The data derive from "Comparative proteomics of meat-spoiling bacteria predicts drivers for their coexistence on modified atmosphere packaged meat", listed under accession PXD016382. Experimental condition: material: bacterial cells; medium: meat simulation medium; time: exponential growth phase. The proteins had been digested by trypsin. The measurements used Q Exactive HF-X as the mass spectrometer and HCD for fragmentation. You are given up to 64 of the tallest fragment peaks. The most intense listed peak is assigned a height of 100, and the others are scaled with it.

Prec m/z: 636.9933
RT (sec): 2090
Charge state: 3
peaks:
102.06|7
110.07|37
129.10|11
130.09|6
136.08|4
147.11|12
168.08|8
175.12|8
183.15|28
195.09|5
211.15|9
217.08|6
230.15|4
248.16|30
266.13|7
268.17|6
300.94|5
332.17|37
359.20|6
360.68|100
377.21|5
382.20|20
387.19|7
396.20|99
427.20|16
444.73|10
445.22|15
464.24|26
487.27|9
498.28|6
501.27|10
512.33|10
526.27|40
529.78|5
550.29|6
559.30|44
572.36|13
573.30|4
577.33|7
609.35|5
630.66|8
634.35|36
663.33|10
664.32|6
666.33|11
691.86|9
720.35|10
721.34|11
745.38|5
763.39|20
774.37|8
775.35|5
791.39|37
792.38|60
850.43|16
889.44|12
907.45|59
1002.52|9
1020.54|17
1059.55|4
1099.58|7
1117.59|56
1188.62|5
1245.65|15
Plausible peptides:
* [Gln->pyro-Glu]-QGTSAVHGAPLGSEGISETK, 0.99
Mass error: +18.6 ppm; Intensity explained: 58%; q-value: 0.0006; Protein: Transketolase (tkt, A0A1D2K664); Location: 256-275; Protein's organism: Brochothrix thermosphacta; Residues the ladder does not order: Q1-V6
Annotated peaks:
  102.06 E immonium
  110.07 H immonium
  129.10 y1-18
  130.09 y1-17
  147.11 y1
  183.15 PL-28 internal
  195.09 HG internal
  211.15 PL internal
  217.08 SE internal
  230.15 y2-18
  248.16 y2
  266.13 HGA internal
  268.17 PLG internal
  359.20 y3-18
  377.21 y3
  382.20 y7^2+
  387.19 LGSE internal
  445.22 y9-18^2+
  464.24 y4
  550.29 y11-18^2+
  559.30 y11^2+
  577.33 y5
  634.35 y6
  664.32 b7
  691.86 y14^2+
  721.34 b8
  745.38 y7-18
  763.39 y7
  774.37 b9-18
  775.35 b9-17
  792.38 b9
  850.43 y8
  889.44 y9-18
  907.45 y9
  1002.52 y10-18
  1020.54 y10
  1099.58 y11-18
  1117.59 y11
  1188.62 y12
  1245.65 y13